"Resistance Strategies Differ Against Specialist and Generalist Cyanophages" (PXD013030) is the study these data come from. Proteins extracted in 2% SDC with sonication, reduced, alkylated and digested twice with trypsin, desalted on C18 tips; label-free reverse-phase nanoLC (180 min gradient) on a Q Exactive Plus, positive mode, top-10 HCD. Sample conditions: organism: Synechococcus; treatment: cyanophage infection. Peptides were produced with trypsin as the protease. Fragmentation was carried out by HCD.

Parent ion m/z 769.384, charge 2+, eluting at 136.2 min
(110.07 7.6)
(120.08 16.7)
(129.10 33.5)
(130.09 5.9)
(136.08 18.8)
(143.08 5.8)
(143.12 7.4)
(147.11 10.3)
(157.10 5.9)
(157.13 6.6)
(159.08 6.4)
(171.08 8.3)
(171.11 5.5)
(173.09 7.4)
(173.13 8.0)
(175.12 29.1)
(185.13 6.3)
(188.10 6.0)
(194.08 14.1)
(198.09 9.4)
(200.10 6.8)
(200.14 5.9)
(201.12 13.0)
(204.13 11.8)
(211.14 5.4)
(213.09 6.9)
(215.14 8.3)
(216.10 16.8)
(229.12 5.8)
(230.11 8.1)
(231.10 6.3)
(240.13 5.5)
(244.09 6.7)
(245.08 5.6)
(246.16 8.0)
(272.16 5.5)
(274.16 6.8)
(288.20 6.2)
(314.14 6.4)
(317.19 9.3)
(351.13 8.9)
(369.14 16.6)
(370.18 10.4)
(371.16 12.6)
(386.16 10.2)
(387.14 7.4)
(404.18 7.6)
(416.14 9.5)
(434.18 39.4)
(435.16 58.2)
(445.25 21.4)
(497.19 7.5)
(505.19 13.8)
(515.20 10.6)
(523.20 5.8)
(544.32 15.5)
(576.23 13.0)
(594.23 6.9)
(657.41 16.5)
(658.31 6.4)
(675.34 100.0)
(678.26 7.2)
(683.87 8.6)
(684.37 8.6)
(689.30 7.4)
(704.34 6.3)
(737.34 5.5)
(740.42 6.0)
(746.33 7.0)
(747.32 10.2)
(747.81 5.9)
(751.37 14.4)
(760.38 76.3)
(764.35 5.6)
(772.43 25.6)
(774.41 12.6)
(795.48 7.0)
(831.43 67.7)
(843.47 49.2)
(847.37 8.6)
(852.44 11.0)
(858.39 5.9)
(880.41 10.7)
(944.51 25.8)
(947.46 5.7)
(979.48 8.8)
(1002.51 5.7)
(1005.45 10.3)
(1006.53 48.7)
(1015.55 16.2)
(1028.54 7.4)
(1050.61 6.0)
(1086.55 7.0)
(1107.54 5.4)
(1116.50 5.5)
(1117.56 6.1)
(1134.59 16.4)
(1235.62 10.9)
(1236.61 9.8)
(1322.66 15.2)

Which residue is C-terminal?
Arginine, R.

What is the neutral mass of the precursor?
1536.753 Da, i.e. (m/z − 1.00728) × 2.

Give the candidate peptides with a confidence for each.
QSSTQYADLVQAAR 99%

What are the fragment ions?
760.38: precursor-H2O(2+)
843.47: y8
1006.53: y9
175.12: y1
772.43: y7
445.25: y4
136.08: Y immonium
216.10: b2
657.41: y6
1134.59: y10
544.32: y5
1322.66: y12
1235.62: y11
515.20: b5-NH3
386.16: b4-H2O
198.09: b2-H2O
317.19: y3
246.16: y2
404.18: b4
387.14: b4-NH3
678.26: b6-NH3
1117.56: y10-NH3
188.10: a2